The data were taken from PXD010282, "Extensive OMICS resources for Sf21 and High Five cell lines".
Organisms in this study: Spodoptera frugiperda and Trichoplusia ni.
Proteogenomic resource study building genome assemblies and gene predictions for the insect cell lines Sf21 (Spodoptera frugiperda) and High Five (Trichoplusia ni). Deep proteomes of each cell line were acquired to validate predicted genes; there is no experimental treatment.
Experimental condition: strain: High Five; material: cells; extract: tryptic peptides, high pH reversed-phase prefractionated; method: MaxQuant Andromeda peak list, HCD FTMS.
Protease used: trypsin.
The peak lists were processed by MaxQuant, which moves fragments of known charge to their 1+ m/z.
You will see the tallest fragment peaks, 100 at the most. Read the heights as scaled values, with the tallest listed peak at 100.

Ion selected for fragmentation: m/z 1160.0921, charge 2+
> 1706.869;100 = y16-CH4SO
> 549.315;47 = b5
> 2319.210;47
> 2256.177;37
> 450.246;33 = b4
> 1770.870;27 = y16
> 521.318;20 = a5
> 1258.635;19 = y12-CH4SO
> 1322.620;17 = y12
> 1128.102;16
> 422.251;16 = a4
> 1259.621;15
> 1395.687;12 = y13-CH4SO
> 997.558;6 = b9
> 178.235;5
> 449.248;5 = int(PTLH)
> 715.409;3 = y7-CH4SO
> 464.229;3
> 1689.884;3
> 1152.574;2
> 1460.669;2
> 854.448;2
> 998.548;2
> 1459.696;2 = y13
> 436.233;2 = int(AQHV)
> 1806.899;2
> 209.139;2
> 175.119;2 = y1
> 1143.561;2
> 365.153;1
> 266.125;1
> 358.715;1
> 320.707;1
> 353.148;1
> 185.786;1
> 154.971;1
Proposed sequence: LAQHVPTLHPTSEELSIGSM[+15.9949]R
Est. probability: 0.90
Lower-ranked matches: nothing close
Modified residues: oxidation on M20
Monoisotopic mass: 2318.1689 Da
Precursor error: +0.3 ppm
Explained intensity: 68%
Bond coverage: 5 of 20
Protein: small monomeric GTPase (LOC118268202, A0A2H1WAN2)
Taxon: Spodoptera frugiperda